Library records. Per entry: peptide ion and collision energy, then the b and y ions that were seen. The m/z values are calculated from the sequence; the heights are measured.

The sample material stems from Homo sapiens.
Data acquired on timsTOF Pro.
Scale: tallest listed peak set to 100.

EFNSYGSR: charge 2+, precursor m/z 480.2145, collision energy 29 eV
683.311  100 = y6; 569.268  80 = y5; 319.172  58 = y3; 482.236  51 = y4
830.379  26 = y7; 277.118  19 = b2; 262.151  19 = y2; 391.161  2 = b3

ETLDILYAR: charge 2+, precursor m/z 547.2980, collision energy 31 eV
750.414  100 = y6; 635.388  67 = y5; 863.499  48 = y7; 522.303  39 = y4
231.098  29 = b2; 344.182  28 = b3; 409.219  28 = y3; 459.209  24 = b4
572.293  20 = b5; 964.546  15 = y8

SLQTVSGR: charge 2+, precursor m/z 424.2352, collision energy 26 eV
519.289  100 = y5; 647.347  85 = y6; 232.140  52 = y2; 329.182  51 = b3
319.172  49 = y3; 418.241  47 = y4; 760.431  30 = y7

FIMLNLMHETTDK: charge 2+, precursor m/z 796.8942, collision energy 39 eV
730.337  100 = y6; 1088.504  85 = y9; 392.200  72 = b3; 363.187  67 = y3
619.327  56 = b5; 1332.629  52 = y11; 1201.588  50 = y10; 861.377  45 = y7
732.411  32 = b6; 464.235  30 = y4; 262.140  29 = y2; 261.160  26 = b2
593.278  25 = y5; 505.284  23 = b4; 863.452  23 = b7; 974.461  20 = y8
1445.713  17 = y12; 1230.601  8 = b10

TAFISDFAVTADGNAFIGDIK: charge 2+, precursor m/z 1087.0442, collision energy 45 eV
433.245  100 = b4; 635.304  93 = b6; 1320.679  89 = y13; 432.245  81 = y4
1120.563  71 = y11; 320.160  66 = b3; 692.398  65 = y6; 1481.691  63 = b15
877.478  59 = y8; 1049.526  58 = y10; 545.329  56 = y5; 853.409  49 = b8
1053.525  47 = b10; 1538.785  45 = y15; 1221.611  45 = y12; 934.499  44 = y9
952.477  34 = b9; 1391.717  32 = y14; 782.372  31 = b7; 1239.589  9 = b12

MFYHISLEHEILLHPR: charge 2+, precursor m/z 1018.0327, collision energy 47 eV
1021.481  100 = b8; 579.238  81 = b4; 635.399  74 = y5; 692.323  61 = b5
1456.827  57 = y12; 1626.835  54 = b13; 522.315  50 = y4; 748.483  44 = y6
1256.711  43 = y10; 779.354  39 = b6; 1014.584  34 = y8; 1343.743  33 = y11

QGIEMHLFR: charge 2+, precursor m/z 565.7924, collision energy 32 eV
572.330  100 = y4; 703.371  91 = y5; 945.497  72 = y7; 1002.519  68 = y8
696.313  56 = b6; 832.413  56 = y6; 435.271  36 = y3

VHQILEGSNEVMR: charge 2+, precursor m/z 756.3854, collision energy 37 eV
237.135  100 = b2; 921.409  86 = y8; 1275.636  76 = y11; 478.277  65 = b4
792.367  62 = y7; 648.313  57 = y5; 1147.578  43 = y10; 720.404  41 = b6
735.345  41 = y6; 864.457  34 = b8; 1034.494  30 = y9; 365.193  21 = b3

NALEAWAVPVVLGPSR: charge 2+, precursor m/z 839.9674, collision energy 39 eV
824.499  100 = y8; 428.214  82 = b4; 994.604  58 = y10; 855.436  49 = b8
416.225  42 = y4; 529.309  30 = y5; 628.378  25 = y6; 1150.625  24 = b11
685.330  24 = b6; 1251.721  24 = y12; 923.567  22 = y9; 499.251  21 = b5
756.367  21 = b7; 1380.763  21 = y13; 299.171  19 = b3; 1180.684  14 = y11
1493.848  14 = y14; 1417.784  2 = b14

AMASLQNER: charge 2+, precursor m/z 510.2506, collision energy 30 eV
817.416  100 = y7; 746.379  94 = y6; 659.347  79 = y5; 546.263  56 = y4
948.457  51 = y8

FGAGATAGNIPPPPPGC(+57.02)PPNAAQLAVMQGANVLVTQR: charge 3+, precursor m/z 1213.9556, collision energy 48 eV
860.426  100 = b10; 829.489  86 = y7; 1085.606  84 = y10; 957.479  82 = b11
1390.720  76 = y27^2+; 503.294  75 = y4; 715.446  73 = y6; 693.880  66 = y13^2+
633.299  65 = b8; 404.225  64 = y3; 1039.562  61 = y20^2+; 849.970  60 = y16^2+
957.548  59 = y9; 1216.647  53 = y11; 1386.752  52 = y13; 404.193  50 = b5
1345.690  48 = b15; 1315.715  45 = y12; 1054.532  45 = b12; 1627.895  42 = y15
747.342  41 = b9; 616.378  38 = y5; 1119.578  36 = y21^2+; 1151.584  25 = b13
1293.668  23 = y25^2+; 1402.711  19 = b16